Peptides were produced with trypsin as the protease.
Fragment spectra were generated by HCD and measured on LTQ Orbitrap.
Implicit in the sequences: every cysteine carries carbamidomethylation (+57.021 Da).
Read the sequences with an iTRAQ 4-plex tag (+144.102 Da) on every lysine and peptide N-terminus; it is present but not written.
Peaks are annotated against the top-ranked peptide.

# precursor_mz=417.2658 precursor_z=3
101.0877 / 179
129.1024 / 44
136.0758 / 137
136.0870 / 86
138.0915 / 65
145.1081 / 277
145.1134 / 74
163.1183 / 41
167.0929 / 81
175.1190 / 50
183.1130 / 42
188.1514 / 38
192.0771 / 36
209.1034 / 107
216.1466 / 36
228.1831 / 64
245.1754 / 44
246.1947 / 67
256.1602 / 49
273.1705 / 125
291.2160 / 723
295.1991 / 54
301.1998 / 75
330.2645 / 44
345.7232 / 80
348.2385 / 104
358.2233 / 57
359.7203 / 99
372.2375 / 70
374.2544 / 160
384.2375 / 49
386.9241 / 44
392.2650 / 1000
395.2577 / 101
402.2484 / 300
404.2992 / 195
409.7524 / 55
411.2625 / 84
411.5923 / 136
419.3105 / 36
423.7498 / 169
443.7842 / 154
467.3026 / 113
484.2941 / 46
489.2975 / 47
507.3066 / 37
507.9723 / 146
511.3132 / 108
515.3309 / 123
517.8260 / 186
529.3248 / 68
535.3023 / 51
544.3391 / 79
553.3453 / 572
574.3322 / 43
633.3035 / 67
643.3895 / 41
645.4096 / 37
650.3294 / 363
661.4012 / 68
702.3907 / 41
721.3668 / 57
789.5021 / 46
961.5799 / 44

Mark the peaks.
291.22  y1
404.30  y2
661.40  y4
467.30  y5(2+)
517.83  y6(2+)
216.15  b1
295.20  b3(2+)
359.72  b4(2+)
423.75  b5(2+)
515.33  y3-17
643.39  y4-18
188.15  a1
411.26  precursor-18(3+)
411.59  precursor-17(3+)
145.11  tag ion

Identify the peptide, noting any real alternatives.
ATKEQLK
ID confidence: 0.99

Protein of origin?
Albumin (ALB, P02768), residues 563 to 569.

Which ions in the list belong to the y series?
y1, y2, y4, y5 and y6.

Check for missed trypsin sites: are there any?
missed=1; after K3.